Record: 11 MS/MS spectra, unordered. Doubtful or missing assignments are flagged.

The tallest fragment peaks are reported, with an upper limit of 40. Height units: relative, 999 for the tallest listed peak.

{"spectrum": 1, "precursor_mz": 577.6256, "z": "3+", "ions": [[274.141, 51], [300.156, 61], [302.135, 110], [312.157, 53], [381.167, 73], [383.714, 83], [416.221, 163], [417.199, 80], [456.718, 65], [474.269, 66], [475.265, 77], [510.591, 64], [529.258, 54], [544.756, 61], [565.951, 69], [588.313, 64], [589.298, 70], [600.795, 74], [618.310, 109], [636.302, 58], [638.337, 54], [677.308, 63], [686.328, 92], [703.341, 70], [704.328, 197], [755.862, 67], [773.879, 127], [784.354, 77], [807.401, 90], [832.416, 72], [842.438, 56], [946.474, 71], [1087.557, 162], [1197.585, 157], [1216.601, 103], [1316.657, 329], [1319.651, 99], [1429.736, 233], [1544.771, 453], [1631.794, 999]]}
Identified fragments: [(274.141, "a3"), (300.156, "int DAL"), (302.135, "b3"), (416.221, "y7++"), (417.199, "int SDLT"), (474.269, "y4"), (588.313, "y5"), (703.341, "y6"), (807.401, "y15-H2O++"), (1087.557, "y10"), (1197.585, "y11-H2O"), (1316.657, "y12"), (1429.736, "y13"), (1544.771, "y14"), (1631.794, "y15")]
Putative peptide: VSDLTQAANKN[Deamidated]NDALR
Reliability: low
Lower-ranked matches: VSDLTQAANKNN[Deamidated]DALR - low

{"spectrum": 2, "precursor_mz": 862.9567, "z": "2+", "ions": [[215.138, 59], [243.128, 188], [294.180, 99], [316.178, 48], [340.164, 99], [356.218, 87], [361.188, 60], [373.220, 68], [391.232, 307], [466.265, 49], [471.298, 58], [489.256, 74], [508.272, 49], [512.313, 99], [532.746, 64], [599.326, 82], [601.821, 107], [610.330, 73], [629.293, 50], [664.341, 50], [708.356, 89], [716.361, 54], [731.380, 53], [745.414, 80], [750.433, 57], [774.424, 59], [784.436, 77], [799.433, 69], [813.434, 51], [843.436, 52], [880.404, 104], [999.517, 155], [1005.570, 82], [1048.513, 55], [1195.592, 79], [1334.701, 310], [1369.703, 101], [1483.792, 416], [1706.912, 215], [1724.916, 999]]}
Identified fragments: [(215.138, "a2"), (294.180, "y2"), (356.218, "b3"), (391.232, "y3"), (512.313, "b5"), (629.293, "y5"), (843.436, "y7"), (999.517, "y9"), (1195.592, "y11-H2O"), (1334.701, "b13"), (1369.703, "y13"), (1724.916, "parent")]
Putative peptide: EILVGDVGVTITDPFK, carrying a sodium ion in place of a proton (+21.982 Da) at an undetermined site
Reliability: low

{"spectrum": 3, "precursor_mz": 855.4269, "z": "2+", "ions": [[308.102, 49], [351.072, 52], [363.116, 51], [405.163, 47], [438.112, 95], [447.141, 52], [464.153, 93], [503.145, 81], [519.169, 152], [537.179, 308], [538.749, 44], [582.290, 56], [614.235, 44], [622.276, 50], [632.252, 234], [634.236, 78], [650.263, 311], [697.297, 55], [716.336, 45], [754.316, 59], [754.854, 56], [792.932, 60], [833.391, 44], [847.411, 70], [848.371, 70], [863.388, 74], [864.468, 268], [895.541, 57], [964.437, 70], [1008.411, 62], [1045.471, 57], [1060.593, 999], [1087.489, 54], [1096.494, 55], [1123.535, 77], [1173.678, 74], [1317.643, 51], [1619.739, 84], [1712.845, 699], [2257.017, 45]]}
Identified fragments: [(351.072, "b2"), (438.112, "b3"), (519.169, "b4-H2O"), (537.179, "b4"), (632.252, "b5-H2O"), (650.263, "b5"), (864.468, "y8"), (1060.593, "y10"), (1173.678, "y11")]
Putative peptide: C[Cysteinyl]QSVLPVPSTHIGPR
Reliability: low

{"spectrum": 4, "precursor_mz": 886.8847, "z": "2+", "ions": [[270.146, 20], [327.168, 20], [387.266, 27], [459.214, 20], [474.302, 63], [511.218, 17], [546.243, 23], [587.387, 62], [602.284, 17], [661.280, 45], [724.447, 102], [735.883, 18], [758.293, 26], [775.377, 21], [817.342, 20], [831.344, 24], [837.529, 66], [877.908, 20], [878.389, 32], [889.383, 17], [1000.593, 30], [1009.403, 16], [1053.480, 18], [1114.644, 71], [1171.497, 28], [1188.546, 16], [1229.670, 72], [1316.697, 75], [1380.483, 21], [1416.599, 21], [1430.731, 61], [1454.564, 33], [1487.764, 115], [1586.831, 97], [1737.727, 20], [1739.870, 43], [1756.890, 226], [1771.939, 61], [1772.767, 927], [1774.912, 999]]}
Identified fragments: [(459.214, "y7++"), (602.284, "y4"), (878.389, "parent-NH3++"), (1171.497, "b10"), (1416.599, "y11"), (1772.767, "parent")]
Putative peptide: LQDFSDQLSDYYEK with a sodium ion in place of a proton (+21.982 Da); the site is not settled
Reliability: very low

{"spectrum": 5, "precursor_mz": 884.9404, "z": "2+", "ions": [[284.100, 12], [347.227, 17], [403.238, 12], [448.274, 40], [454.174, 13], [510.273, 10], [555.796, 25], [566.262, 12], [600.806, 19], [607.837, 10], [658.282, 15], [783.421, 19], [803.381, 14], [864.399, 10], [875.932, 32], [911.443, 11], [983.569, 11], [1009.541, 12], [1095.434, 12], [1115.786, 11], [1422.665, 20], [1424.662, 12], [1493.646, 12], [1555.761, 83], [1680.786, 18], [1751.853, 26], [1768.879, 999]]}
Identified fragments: [(347.227, "y3"), (448.274, "y4"), (658.282, "b5"), (875.932, "parent-H2O++"), (1095.434, "b10"), (1422.665, "b13"), (1555.761, "y14"), (1768.879, "parent")]
Putative peptide: VNWEEEAASGLLTSLK + a sodium ion in place of a proton (+21.982 Da) (site open)
Reliability: low

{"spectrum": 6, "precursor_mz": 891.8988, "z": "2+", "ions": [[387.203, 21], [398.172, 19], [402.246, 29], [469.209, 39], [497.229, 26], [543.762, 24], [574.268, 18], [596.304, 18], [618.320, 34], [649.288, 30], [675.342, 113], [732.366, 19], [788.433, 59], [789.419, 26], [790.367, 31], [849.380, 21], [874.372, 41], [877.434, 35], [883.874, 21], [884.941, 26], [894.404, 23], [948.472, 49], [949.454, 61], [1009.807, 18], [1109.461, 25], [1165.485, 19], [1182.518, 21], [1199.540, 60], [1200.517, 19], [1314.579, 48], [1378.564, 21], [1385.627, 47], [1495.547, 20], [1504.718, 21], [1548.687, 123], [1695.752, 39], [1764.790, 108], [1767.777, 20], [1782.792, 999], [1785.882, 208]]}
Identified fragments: [(398.172, "b3"), (402.246, "y3"), (469.209, "b4"), (618.320, "y5"), (649.288, "y11-NH3++"), (675.342, "y6"), (788.433, "y7"), (948.472, "y8"), (1165.485, "b10"), (1182.518, "y10-NH3"), (1314.579, "y11"), (1385.627, "y12"), (1548.687, "y13"), (1695.752, "y14"), (1782.792, "parent")]
Putative peptide: SFYAN[Deamidated]NHC[Carbamidomethyl]IGTDLNR
Reliability: high
Molecular formula: C75H111N23O26S
Order not shown by the fragments: N5-H7, T11-D12, L13-R15

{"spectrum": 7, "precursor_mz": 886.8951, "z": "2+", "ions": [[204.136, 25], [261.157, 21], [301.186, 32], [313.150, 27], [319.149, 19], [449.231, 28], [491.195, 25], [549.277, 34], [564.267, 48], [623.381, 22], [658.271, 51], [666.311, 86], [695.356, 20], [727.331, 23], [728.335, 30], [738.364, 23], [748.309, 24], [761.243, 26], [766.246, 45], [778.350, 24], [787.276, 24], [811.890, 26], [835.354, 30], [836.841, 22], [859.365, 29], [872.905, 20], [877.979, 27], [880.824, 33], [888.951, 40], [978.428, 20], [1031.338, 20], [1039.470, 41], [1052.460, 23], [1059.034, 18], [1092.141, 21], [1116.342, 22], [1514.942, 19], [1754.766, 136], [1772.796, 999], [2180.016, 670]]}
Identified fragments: [(204.136, "y2"), (261.157, "b2"), (449.231, "y5"), (564.267, "y6"), (727.331, "y7"), (748.309, "y13-NH3++"), (778.350, "b6-NH3"), (978.428, "y9"), (1772.796, "parent")]
Putative peptide: IFYN[Deamidated]QQNHYDGSTGK
Reliability: very low
Lower-ranked matches: IFYNQQ[Deamidated]NHYDGSTGK - very low; IFYNQ[Deamidated]QNHYDGSTGK - very low

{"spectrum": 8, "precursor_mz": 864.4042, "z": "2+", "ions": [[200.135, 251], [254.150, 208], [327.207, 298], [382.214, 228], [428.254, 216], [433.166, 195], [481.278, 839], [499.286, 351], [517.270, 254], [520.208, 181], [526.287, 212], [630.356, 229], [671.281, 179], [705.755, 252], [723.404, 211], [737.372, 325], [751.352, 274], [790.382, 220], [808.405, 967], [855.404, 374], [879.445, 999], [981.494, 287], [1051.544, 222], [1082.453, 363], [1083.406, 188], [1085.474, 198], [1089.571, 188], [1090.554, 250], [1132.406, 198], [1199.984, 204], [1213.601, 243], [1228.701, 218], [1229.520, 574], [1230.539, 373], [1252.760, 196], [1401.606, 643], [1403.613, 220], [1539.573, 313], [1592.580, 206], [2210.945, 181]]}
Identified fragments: [(327.207, "b3"), (428.254, "b4"), (481.278, "b5-H2O"), (499.286, "b5"), (855.404, "parent-H2O++"), (1082.453, "y9"), (1229.520, "y10"), (1401.606, "y12")]
Putative peptide: NLVTAFSN[Deamidated]MDDMLQK
Reliability: low
Lower-ranked matches: NLVTAFSNMDDMLQ[Deamidated]K - very low

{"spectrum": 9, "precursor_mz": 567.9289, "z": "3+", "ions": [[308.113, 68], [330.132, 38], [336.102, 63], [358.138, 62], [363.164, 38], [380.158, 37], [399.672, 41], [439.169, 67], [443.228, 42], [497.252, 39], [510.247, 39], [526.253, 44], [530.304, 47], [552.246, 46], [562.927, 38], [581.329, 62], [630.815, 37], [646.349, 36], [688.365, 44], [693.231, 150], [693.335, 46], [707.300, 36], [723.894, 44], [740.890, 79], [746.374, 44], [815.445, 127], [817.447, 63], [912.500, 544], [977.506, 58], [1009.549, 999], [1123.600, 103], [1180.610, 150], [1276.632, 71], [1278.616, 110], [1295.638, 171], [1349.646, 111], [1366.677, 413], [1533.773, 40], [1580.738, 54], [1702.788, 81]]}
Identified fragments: [(308.113, "a2"), (336.102, "b2"), (358.138, "int ADGN"), (581.329, "y5"), (693.231, "b6"), (815.445, "y7"), (912.500, "y8"), (1009.549, "y9"), (1123.600, "y10"), (1180.610, "y11"), (1278.616, "y12-NH3"), (1295.638, "y12"), (1349.646, "y13-NH3"), (1366.677, "y13")]
Putative peptide: C[Cysteinyl]LADGNPPPHFSISK
Reliability: high
Molecular formula: C73H112N20O23S2
Order not shown by the fragments: C1-L2, P9-H10, F11-K15

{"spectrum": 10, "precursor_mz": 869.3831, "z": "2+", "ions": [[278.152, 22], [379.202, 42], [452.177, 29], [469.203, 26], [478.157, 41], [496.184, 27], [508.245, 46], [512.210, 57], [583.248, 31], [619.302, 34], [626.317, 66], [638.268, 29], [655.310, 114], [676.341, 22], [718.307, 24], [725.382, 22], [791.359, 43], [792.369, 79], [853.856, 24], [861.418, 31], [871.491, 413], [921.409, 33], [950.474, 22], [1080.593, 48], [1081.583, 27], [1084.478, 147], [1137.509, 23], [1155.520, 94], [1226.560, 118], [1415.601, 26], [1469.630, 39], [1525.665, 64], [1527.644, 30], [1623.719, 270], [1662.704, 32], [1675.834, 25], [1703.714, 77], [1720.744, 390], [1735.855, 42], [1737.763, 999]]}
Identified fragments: [(278.152, "y2"), (379.202, "y3"), (469.203, "int PGNQ[Deamidated]A"), (508.245, "y4"), (512.210, "b5"), (583.248, "b6"), (655.310, "y5"), (792.369, "y6"), (921.409, "y7"), (1084.478, "y8"), (1137.509, "y9-H2O"), (1155.520, "y9"), (1226.560, "y10"), (1469.630, "y12"), (1623.719, "y14"), (1737.763, "parent")]
Putative peptide: NPGNQ[Deamidated]AAYEHFETMK
Reliability: low
Lower-ranked matches: NPGN[Deamidated]QAAYEHFETMK - low; N[Deamidated]PGNQAAYEHFETMK - very low

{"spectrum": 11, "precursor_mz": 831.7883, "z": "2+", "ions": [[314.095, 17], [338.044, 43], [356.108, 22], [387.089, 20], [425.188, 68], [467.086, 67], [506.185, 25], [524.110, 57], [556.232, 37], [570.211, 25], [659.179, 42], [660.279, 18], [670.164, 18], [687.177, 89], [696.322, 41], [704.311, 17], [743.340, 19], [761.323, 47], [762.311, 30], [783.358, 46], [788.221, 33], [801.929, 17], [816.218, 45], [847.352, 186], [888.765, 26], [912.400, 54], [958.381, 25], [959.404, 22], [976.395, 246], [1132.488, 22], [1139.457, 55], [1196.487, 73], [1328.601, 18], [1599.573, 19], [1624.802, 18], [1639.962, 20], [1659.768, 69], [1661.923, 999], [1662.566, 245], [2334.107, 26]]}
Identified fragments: [(338.044, "b2"), (425.188, "y3"), (467.086, "b3"), (524.110, "b4"), (556.232, "y4"), (659.179, "a5"), (687.177, "b5"), (696.322, "y6-CH4SO"), (783.358, "y7-CH4SO"), (788.221, "a6"), (816.218, "b6"), (847.352, "y7"), (912.400, "y8-CH4SO"), (958.381, "y8-H2O"), (976.395, "y8"), (1132.488, "y10-CH4SO"), (1139.457, "y9"), (1196.487, "y10"), (1662.566, "parent")]
Putative peptide: C[Cysteinyl]DEGYESGFMMM[Oxidation]K
Reliability: low
Lower-ranked matches: C[Cysteinyl]DEGYESGFMM[Oxidation]MK - low

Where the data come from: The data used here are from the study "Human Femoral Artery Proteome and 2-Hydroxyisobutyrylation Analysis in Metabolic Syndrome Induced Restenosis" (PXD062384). The sample was taken from Homo sapiens. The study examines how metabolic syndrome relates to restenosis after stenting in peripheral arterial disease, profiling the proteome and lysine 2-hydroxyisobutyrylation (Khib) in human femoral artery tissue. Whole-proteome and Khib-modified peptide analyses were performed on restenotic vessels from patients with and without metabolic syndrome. The peptides come from proteins digested with trypsin. Mass spectrometer used: timsTOF Pro. Peaks come from MaxQuant's processed lists, in which most multiply charged fragments are given as 1+.